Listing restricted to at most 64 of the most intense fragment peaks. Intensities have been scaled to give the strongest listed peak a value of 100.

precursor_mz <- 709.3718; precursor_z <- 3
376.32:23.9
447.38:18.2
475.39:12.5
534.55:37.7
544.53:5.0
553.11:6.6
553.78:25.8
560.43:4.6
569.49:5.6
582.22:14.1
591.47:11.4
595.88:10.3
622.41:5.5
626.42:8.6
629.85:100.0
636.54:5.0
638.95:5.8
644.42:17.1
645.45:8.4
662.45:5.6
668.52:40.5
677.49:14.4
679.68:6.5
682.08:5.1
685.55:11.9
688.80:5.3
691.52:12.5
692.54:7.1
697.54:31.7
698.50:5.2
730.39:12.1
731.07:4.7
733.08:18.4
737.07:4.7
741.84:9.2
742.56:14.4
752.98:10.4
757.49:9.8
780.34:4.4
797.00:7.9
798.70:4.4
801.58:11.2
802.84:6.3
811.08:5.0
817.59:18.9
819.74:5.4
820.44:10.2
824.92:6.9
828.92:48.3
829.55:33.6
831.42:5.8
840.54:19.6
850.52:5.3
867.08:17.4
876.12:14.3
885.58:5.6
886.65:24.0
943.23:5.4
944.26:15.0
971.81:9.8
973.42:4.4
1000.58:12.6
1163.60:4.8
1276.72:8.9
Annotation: 376.32 -> y_1, 447.38 -> y_2, 534.55 -> y_3, 662.45 -> y_4, 850.52 -> y_6, 685.55 -> y_10^2+, 741.84 -> y_11^2+, 798.70 -> y_12^2+, 644.42 -> b_6, 757.49 -> b_7, 885.58 -> b_8, 1000.58 -> b_9, 1163.60 -> b_10, 582.22 -> b_10^2+, 1276.72 -> b_11, 638.95 -> b_11^2+, 797.00 -> b_14^2+, 840.54 -> b_15^2+, 876.12 -> b_16^2+, 626.42 -> b_6-H2O, 629.85 -> b_11-H2O^2+, 867.08 -> b_16-H2O^2+, 733.08 -> b_13^2+ or y_11-H2O^2+
Sequence: MEAQALLQDYISTQSAK(+229.16), confident, 99%
Modifications: a TMT 6/10/11-plex tag on K17; Calculated mass: 2125.0928 Da; Mass error: +0.4 ppm; Explained intensity: 44%; Backbone bonds with an ion: 11 of 16; Source protein: Alanyl-tRNA editing protein Aarsd1 (AARSD1, Q9BTE6); Protein positions: 395-411; Taxon: Homo sapiens; Observed mass: 2125.094 Da; Order not fixed by the main ion series: M1-A5, S12-T13

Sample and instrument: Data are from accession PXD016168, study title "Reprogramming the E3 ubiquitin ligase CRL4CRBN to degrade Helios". Sample organism: Homo sapiens. Sample conditions: run type: fraction series; strain: Jurkat; material: cells; health: T-cell acute lymphoblastic leukemia cell line; time: 4 hours; tmt channels: vehicle (DMSO) x3, ALV1 1 µM, ALV2 1 µM; fraction: 20. Proteins were digested with trypsin. The measurements used Orbitrap Fusion Lumos as the mass spectrometer and CID for fragmentation. MS2 resolution: low (0.5 m/z tolerance).